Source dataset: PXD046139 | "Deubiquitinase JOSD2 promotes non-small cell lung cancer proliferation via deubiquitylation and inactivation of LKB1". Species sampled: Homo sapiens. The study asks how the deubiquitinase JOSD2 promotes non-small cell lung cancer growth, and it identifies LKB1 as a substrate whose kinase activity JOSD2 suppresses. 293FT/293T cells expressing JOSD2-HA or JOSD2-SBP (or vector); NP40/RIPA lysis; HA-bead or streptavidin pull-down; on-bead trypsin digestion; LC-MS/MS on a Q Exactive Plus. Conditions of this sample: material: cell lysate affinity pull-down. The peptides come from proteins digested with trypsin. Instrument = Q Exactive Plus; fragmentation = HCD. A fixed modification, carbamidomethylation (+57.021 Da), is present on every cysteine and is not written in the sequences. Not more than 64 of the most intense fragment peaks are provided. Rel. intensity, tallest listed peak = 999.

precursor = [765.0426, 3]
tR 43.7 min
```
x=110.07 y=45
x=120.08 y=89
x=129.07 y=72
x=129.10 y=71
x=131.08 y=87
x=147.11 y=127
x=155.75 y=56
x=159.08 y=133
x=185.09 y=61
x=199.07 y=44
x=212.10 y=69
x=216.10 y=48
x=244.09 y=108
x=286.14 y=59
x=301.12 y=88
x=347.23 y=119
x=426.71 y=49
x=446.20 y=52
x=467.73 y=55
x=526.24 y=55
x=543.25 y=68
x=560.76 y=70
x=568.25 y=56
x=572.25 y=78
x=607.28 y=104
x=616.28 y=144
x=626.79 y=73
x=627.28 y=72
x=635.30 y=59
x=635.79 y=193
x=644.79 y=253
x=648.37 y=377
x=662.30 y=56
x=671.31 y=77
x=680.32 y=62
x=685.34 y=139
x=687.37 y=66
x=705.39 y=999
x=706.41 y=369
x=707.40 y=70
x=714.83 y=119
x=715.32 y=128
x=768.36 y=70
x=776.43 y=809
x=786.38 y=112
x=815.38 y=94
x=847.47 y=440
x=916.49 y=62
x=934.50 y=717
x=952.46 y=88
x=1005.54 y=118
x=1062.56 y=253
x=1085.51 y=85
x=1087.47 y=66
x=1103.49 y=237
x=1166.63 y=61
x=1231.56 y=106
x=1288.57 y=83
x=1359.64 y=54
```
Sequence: ETGFHLTTTN[+0.9840]QGASAAGPGFSLK
Est. probability: 95%
Precursor mass error: +1.6 ppm | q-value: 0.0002 | Neutral mass: 2292.106 Da | Order taken from the database: E1-H5, T8-N10, P18-F20, S21-L22
Interpreted peaks: 110.07 is imm H; 120.08 is imm F; 129.07 is internal GA; 129.10 is y1-H2O; 131.08 is internal TG-CO; 147.11 is y1; 159.08 is internal TG; 212.10 is internal GPG; 216.10 is internal GAS; 244.09 is internal N[+0.9840]Q; 301.12 is internal N[+0.9840]QG; 347.23 is y3; 543.25 is b10-H2O++; 572.25 is b5; 607.28 is b11-H2O++; 616.28 is b11++; 635.79 is b12-H2O++; 644.79 is b12++; 648.37 is y6; 671.31 is b13-H2O++; 680.32 is b13++; 685.34 is b6; 705.39 is y7; 714.83 is b14-H2O++; 715.32 is b14-NH3++; 768.36 is b7-H2O; 776.43 is y8; 786.38 is b7; 847.47 is y9; 916.49 is y10-H2O; 934.50 is y10; 1005.54 is y11; 1062.56 is y12; 1085.51 is b10-H2O; 1103.49 is b10; 1231.56 is b11; 1288.57 is b12; 1359.64 is b13